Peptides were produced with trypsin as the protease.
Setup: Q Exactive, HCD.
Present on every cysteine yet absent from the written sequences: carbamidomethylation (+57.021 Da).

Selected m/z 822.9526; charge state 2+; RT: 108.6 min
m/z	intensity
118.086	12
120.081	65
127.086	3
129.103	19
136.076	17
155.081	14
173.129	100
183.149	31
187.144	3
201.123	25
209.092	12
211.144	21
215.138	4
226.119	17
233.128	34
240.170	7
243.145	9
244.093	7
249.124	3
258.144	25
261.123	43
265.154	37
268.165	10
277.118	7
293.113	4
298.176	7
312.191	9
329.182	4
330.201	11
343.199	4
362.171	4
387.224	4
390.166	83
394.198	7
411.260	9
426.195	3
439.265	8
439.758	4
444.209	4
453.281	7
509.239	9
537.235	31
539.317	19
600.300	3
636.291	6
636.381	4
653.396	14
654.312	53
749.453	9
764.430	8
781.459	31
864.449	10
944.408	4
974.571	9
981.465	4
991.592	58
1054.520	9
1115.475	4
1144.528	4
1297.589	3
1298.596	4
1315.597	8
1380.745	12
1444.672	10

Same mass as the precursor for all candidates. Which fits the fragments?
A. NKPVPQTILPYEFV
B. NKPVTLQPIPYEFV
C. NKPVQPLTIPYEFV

Candidate B.

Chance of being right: 0.99
Labelled peaks: 118.086: y1 | 265.154: y2 | 394.198: y3 | 654.312: y5 | 864.449: y7 | 243.145: b2 | 439.265: b4 | 653.396: b6 | 781.459: b7 | 439.758: b8 2+ | 991.592: b9 | 1380.745: b12 | 226.119: b2-NH3 | 764.430: b7-NH3 | 974.571: b9-NH3 | 298.176: internal-PVT | 343.199: internal-TLQ | 390.166: internal-PYE | 411.260: internal-PVTL | 537.235: internal-PYEF | 539.317: internal-PVTLQ | 600.300: internal-PIPYE | 120.081: F immonium | 136.076: Y immonium